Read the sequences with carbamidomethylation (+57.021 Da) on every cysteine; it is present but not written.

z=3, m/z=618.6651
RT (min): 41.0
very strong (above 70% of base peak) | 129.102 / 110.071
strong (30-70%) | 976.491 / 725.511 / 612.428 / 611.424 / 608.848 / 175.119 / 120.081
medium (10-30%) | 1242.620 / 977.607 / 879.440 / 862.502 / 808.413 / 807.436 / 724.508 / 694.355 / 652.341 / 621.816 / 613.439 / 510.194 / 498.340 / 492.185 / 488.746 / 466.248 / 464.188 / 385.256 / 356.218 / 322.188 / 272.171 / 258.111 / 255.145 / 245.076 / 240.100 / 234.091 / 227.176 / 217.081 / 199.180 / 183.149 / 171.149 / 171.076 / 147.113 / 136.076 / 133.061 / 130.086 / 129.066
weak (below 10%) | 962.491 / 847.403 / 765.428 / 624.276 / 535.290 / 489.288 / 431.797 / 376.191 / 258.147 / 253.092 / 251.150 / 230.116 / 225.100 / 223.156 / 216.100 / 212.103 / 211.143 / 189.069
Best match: LKQEIPNSHILDQYR (confidence 90%)
Error: -3.3 ppm
Intensity explained: 18%
Bond coverage: 5 of 14
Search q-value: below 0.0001
Protein: Cystathionine beta-synthase (CBS, Q9N0V7)
Order not shown by the fragments: L1-I5, P6-H9, L11-D12, Q13-Y14
Annotation:
110.071 imm(H)
175.119 y1
136.076 imm(Y)
694.355 y5
1242.620 y10
621.816 y10²⁺
807.436 y6
466.248 y3
Probable co-eluting peptide: EQDHIIIIPR, charge 2, m/z 617.35; its peaks: b2 258.111, y2 272.171, y3 385.256, y4 498.340, b4 510.194, y5 611.424, y6 724.508

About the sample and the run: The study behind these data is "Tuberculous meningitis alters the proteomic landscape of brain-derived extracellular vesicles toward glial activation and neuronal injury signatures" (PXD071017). The biological material was derived from Oryctolagus cuniculus. Sample conditions: material: brain-derived extracellular vesicles. The enzyme used for digestion was trypsin. Instrument = Orbitrap Exploris 240.